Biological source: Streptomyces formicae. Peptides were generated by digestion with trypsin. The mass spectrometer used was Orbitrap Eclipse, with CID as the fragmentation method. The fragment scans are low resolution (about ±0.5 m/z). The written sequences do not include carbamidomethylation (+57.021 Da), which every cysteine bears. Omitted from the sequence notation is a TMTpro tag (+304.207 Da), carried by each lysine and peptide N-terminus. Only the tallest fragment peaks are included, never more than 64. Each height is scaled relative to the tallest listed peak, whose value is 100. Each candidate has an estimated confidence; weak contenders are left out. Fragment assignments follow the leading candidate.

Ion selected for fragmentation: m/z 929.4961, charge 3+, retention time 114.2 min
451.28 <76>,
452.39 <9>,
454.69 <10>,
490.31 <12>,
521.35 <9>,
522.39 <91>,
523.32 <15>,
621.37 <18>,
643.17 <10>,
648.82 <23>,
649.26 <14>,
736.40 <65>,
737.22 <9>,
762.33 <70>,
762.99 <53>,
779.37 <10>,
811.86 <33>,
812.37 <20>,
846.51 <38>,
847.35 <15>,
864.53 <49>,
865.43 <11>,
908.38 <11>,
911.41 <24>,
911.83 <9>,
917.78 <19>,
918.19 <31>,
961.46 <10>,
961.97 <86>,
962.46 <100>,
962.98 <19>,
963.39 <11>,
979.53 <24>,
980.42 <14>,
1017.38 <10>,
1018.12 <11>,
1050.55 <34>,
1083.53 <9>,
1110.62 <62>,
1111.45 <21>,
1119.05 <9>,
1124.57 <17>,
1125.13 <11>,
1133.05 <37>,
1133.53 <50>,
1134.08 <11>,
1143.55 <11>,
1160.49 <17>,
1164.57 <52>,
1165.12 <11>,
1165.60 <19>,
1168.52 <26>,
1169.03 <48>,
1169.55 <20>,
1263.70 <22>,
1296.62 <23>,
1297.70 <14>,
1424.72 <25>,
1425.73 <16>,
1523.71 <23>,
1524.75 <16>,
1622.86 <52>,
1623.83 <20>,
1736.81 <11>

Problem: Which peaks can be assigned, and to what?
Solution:
| m/z | ion |
|---|---|
| 451.28 | y1 |
| 522.39 | y2 |
| 621.37 | y3 |
| 736.40 | y4 |
| 864.53 | y5 |
| 1050.55 | y6 |
| 1164.57 | y7 |
| 1263.70 | y8 |
| 779.37 | b4 |
| 908.38 | b5 |
| 454.69 | b5++ |
| 979.53 | b6 |
| 1110.62 | b7 |
| 1296.62 | b8 |
| 648.82 | b8++ |
| 1424.72 | b9 |
| 1523.71 | b10 |
| 762.33 | b10++ |
| 1622.86 | b11 |
| 811.86 | b11++ |
| 1736.81 | b12 |
| 962.46 | b13++ |
| 1083.53 | b15++ |
| 1133.53 | b16++ |
| 1169.03 | b17++ |
| 846.51 | y5-H2O |
| 452.39 | y1 iso1 |
| 523.32 | y2 iso1 |
| 737.22 | y4 iso1 |
| 847.35 | y5-H2O iso1 |
| 865.43 | y5 iso1 |
| 980.42 | b6 iso1 |
| 1111.45 | b7 iso1 |
| 1297.70 | b8 iso1 |
| 1425.73 | b9 iso1 |
| 1524.75 | b10 iso1 |
| 1623.83 | b11 iso1 |

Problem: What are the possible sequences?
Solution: VDFIEAMWQVVNWQDVAK 0.99

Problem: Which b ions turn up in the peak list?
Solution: b4, b5, b6, b7, b8, b9, b10, b11, b12, b13, b15, b16 and b17.